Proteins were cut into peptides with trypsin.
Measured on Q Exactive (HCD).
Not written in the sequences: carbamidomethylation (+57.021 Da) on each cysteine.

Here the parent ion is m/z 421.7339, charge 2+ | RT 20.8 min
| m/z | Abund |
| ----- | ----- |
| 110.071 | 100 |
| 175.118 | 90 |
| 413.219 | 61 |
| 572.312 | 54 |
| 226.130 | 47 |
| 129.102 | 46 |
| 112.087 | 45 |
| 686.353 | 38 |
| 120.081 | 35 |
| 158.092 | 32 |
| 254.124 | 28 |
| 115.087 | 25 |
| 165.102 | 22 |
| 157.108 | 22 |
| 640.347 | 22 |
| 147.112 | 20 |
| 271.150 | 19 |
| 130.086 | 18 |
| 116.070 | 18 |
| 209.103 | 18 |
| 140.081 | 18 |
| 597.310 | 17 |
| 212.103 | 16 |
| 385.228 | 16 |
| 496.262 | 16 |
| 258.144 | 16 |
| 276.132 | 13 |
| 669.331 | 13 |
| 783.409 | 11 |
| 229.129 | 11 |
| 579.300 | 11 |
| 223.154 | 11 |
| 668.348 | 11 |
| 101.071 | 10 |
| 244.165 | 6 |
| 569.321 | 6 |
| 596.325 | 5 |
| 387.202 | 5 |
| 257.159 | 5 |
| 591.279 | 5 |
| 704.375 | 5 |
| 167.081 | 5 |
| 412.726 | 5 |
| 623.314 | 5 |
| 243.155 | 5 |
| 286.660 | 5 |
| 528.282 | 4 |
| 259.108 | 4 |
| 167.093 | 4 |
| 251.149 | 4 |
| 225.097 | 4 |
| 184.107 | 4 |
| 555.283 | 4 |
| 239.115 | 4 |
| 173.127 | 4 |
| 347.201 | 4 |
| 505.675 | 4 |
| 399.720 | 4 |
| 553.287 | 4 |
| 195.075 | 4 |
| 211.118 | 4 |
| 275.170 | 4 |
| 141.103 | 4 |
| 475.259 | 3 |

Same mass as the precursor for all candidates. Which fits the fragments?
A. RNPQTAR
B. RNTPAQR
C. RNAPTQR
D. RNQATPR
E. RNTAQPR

A fits best.

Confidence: confident
Annotation:
175.118: y1
347.201: y3
475.259: y4
572.312: y5
286.660: y5++
686.353: y6
271.150: b2
496.262: b4
597.310: b5
668.348: b6
157.108: y1-H2O
158.092: y1-NH3
229.129: y2-NH3
555.283: y5-NH3
669.331: y6-NH3
254.124: b2-NH3
579.300: b5-H2O
243.155: a2
640.347: a6
412.726: precursor-H2O++
413.219: precursor-NH3++
101.071: immonium Q
112.087: immonium R-NH3